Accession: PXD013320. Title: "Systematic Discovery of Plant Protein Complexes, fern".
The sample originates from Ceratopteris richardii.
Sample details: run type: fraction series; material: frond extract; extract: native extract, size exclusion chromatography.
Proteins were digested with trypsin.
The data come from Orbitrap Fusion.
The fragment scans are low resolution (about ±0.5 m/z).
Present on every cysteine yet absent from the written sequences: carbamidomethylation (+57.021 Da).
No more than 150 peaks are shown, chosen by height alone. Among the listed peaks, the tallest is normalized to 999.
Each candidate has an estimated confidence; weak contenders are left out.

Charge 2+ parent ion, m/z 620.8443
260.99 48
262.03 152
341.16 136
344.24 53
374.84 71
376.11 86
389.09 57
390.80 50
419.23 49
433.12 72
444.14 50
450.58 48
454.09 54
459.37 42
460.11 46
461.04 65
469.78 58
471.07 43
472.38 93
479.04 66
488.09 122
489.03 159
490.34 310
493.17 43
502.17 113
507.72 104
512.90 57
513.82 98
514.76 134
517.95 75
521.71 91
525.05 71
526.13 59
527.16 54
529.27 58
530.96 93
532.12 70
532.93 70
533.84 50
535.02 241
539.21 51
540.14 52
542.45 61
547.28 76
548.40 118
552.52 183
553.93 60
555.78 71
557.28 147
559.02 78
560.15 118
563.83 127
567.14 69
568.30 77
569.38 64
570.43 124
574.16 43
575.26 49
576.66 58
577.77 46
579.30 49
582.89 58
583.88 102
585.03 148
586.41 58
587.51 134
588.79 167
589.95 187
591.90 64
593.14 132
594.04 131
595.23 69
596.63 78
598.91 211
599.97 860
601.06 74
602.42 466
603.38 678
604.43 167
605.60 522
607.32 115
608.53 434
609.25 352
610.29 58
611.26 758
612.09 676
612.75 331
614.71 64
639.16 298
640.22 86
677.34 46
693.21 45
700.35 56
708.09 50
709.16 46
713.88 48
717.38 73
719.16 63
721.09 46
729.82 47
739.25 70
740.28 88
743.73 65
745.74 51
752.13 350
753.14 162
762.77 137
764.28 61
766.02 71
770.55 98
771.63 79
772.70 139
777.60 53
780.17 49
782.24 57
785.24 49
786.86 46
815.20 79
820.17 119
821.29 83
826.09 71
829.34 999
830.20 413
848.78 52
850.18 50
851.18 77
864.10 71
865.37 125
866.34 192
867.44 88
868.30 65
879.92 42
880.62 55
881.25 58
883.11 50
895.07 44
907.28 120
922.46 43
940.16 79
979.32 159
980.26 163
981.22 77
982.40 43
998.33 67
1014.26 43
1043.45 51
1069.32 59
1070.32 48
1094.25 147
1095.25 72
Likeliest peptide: NFNIIHNQLK
Estimated confidence: secure
Mods: none
Calculated mass: 1239.6724 Da
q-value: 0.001
Source protein: Lipoprotein (KP509_39G053700, A0A8T2Q1C1)
Protein's organism: Ceratopteris richardii
Measured neutral mass: 1239.674 Da
Assigned peaks:
* 262.03 = b2+
* 376.11 = b3+
* 461.04 = a4+
* 471.07 = b4-H2O+
* 489.03 = b4+
* 490.34 = y8++
* 502.17 = y4+
* 563.83 = y9++
* 585.03 = b5-NH3+
* 639.16 = y5+
* 640.22 = y5+ 13C
* 739.25 = b6+
* 752.13 = y6+
* 753.14 = y6+ 13C
* 865.37 = y7+
* 979.32 = y8+
* 1094.25 = b9+
* 1095.25 = b9+ 13C